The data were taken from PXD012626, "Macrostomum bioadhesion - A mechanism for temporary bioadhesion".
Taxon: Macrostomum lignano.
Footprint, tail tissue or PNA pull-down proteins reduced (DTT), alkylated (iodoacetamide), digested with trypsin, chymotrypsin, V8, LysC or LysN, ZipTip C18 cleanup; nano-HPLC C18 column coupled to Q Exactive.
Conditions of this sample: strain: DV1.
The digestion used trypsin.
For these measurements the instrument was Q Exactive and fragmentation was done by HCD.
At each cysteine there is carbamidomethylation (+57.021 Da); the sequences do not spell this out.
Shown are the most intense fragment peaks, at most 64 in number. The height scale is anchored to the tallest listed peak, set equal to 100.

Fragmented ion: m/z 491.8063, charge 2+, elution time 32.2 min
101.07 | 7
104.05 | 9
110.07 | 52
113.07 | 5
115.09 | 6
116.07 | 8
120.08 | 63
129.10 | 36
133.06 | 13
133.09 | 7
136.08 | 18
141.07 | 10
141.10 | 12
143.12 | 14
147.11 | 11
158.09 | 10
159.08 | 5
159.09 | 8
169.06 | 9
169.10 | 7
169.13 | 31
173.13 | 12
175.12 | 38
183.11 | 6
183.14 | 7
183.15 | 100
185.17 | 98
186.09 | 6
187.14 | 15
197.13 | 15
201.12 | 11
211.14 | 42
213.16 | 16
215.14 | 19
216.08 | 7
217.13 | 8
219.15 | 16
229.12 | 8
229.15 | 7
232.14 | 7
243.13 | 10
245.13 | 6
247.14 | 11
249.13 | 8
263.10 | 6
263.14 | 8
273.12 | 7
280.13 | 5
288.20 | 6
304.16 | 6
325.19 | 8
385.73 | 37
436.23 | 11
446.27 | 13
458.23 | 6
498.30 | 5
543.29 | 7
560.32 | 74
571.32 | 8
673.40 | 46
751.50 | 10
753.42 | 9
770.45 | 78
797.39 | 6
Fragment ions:
- 175.12: y1 +R
- 288.20: y2 +L
- 446.27: y4 +SA
- 560.32: y5 +N
- 673.40: y6 +L
- 770.45: y7 +P
- 385.73: y7^2
- 213.16: b2 +IV
- 158.09: y1-NH3
- 543.29: y5-NH3
- 753.42: y7-NH3
- 185.17: a2
- 273.12: internal NSA
- 325.19: internal PLN
Likeliest peptide: IVPLNSALR
Conf.: confident, 99%
Mods: none; Mass error: +0.9 ppm; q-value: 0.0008